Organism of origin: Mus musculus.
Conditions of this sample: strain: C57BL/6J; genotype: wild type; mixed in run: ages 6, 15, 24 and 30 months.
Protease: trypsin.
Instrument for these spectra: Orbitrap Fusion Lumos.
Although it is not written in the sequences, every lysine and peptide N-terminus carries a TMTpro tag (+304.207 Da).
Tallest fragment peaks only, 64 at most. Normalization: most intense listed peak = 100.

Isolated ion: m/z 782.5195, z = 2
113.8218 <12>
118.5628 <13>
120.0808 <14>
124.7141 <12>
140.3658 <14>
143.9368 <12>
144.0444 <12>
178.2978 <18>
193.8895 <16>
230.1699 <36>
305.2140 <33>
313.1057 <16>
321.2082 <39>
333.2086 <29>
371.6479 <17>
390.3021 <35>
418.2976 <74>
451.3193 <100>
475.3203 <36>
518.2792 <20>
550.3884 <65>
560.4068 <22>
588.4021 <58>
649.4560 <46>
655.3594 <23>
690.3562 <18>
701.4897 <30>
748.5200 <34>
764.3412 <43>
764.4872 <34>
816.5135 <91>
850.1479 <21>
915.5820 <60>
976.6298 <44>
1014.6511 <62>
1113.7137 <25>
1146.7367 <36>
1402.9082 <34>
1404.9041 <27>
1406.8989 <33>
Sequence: LGILDVVVK, confident
Modifications: only the fixed ones
Molecular formula: C61[13C]14H132N12[15N]4O18
Theoretical neutral mass: 1563.0257 Da
Error: -0.8 ppm
Bond coverage: 8 of 8
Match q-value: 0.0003
Species: Mus musculus
Neutral mass: 1563.024 Da
Order taken from the database: none
Fragment annotation: 305.2140 = intact tag; 390.3021 = a1; 418.2976 = b1; 451.3193 = y1; 475.3203 = b2; 550.3884 = y2; 560.4068 = a3; 588.4021 = b3; 649.4560 = y3; 701.4897 = b4; 748.5200 = y4; 816.5135 = b5; 915.5820 = b6; 976.6298 = y6; 1014.6511 = b7; 1113.7137 = b8; 1146.7367 = y8